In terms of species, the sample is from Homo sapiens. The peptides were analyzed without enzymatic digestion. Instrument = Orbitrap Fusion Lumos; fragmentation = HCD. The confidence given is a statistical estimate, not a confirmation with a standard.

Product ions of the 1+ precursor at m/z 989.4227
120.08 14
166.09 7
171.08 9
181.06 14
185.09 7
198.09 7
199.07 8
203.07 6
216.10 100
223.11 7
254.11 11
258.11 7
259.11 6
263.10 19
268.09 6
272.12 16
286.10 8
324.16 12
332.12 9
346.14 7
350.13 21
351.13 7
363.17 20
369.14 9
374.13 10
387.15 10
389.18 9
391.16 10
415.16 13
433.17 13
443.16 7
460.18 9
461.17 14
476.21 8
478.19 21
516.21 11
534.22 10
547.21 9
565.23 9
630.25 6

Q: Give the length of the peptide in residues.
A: 9 residues.

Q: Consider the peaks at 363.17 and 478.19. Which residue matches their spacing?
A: The spacing comes out at 115.02. That corresponds to aspartate (D), residue mass 115.03.

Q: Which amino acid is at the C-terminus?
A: Residue: phenylalanine (F).

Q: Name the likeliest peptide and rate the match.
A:
1) SQFDSTTGF 99%

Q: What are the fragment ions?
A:
y(1): 166.09
y(2): 223.11
y(3): 324.16
b(2): 216.10
b(3): 363.17
b(4): 478.19
b(5): 565.23
b(4)-H2O: 460.18
b(4)-NH3: 461.17
b(5)-H2O: 547.21
int(DS): 203.07
int(FD): 263.10
int(FDS-H2O): 332.12
int(FDS): 350.13
int(QFD): 391.16
immonium F: 120.08

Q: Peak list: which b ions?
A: b2, b3, b4 and b5.